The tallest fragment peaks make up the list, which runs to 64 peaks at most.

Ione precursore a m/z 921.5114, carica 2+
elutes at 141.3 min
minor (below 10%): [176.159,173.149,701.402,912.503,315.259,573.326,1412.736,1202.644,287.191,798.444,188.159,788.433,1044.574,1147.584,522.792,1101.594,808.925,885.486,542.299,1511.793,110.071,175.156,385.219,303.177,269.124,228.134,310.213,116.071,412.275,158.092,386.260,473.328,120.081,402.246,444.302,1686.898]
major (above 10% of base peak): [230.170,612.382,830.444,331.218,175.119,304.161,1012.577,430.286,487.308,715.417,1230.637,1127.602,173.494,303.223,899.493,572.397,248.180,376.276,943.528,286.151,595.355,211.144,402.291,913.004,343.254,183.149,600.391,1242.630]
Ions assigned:
y1+	175.12
y2+	303.18
y3+	402.25
y5+	612.38
y7+	798.44
y8+	899.49
y9+	1012.58
y10+	1127.60
y11+	1242.63
y13+	1412.74
y14+	1511.79
b1+	331.22
b2+	430.29
b3+	487.31
b4+	600.39
b5+	715.42
b6+	830.44
b7+	943.53
b8+	1044.57
b9+	1101.59
b10+	1230.64
y1-NH3+	158.09
y2-NH3+	286.15
y3-NH3+	385.22
y5-NH3+	595.36
b2-H2O+	412.28
a1+	303.22
a2+	402.29
a4+	572.40
a10+	1202.64
precursor-H2O++	912.50
precursor-NH3++	913.00
int PL-CO	183.15
int PL	211.14
int VQ	228.13
int PLV	310.21
whole tag	230.17
Top candidate: (+229.16)-TVGIDDITGEPLVQR 0.99
Modifications: a TMT 6/10/11-plex tag on the N-terminus; Formula: C77[13C]4H137N20[15N]O27; Monoisotopic mass: 1841.0097 Da; Precursor error: -0.8 ppm; Share of listed intensity explained: 74%; Bonds covered: 13 of 14; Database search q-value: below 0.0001; Protein match: GTP:AMP phosphotransferase AK3, mitochondrial (AK3, A0A8D1W4U1); Location: 147-161; Observed mass: 1841.008 Da; Order not fixed by the main ion series: P11-L12

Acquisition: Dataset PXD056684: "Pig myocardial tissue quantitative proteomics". Source organism: Sus scrofa domesticus. Myocardial proteins were digested with trypsin on 30K filters and labelled with TMT10plex. Peptides were separated on a 50 cm C18 nano-column with a 300 min gradient and analysed on an Orbitrap Fusion by DDA with HCD fragmentation. Experimental condition: strain: Large White; material: myocardial tissue. Proteins were subjected to digestion with trypsin. Fragmentation by HCD; spectra measured on Orbitrap Fusion.